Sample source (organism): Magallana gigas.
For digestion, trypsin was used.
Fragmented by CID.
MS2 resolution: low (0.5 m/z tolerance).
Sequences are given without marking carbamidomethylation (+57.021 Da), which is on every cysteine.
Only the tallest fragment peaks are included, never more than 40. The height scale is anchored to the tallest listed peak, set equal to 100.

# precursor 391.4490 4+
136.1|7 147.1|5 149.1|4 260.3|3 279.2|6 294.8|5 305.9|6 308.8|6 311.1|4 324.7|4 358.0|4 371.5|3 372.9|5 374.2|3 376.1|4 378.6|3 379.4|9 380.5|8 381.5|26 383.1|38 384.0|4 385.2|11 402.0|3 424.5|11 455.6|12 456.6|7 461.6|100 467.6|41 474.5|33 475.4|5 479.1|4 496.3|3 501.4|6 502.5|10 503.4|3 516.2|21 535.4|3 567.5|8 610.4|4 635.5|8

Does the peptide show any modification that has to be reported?
No, there is none to report.

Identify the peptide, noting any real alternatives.
YEHGEWLRPTFK
Reliability: very high

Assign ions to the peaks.
y1: 147.1
y6^2: 381.5
y7^2: 474.5
y9^2: 567.5
y10^3: 424.5
y11^3: 467.6
b10^2: 635.5

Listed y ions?
y1, y6, y7, y9, y10 and y11.

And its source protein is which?
GPR158/179 extracellular domain-containing protein (CGI_10027607, K1QLY8), residues 733 to 744; number of other genes with the same peptide: 4.